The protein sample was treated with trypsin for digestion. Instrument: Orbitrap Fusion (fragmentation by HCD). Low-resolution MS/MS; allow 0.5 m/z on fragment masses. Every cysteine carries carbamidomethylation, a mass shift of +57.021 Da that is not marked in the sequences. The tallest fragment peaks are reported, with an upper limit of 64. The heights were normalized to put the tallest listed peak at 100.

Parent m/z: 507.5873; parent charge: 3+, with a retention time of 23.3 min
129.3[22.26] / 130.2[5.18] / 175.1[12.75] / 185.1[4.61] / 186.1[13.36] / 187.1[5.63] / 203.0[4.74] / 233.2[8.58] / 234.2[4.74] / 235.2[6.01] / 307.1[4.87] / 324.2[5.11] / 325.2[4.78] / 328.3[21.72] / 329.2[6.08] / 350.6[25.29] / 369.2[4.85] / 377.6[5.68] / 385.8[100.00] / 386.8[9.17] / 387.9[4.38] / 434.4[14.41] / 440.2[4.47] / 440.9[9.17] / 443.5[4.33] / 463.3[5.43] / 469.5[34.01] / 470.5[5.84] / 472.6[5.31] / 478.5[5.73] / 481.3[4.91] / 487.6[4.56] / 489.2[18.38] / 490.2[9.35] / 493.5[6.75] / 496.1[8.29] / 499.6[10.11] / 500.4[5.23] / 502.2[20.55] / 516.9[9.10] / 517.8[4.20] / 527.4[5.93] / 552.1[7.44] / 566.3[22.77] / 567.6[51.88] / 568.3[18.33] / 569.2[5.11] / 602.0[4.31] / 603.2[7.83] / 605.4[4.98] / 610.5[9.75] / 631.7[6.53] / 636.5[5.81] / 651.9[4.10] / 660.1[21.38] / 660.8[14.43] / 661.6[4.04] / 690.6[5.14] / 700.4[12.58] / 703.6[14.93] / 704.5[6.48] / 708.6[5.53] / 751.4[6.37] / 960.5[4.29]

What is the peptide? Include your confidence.
  DSGKTFDDRPNIR | 99%

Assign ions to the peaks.
175.1	y1+
185.1	b2-H2O+
203.0	b2+
328.3	y5++
385.8	y6++
443.5	y7++
469.5	y12+++
481.3	y4-H2O+
489.2	b5+
516.9	y8++
567.6	y9++
660.1	y11++
703.6	y12++
751.4	b7+

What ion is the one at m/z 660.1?
For m/z 660.1, the assignment is y11++: the last 11 residues (GKTFDDRPNIR), charge 2+.

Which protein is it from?
DUF883 domain-containing protein (KEC54_08935, A0AAX3WLT6), residues 75 to 87 (other genes whose proteins hold it: 2).

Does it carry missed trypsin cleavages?
Yes: after K4 (1 in all).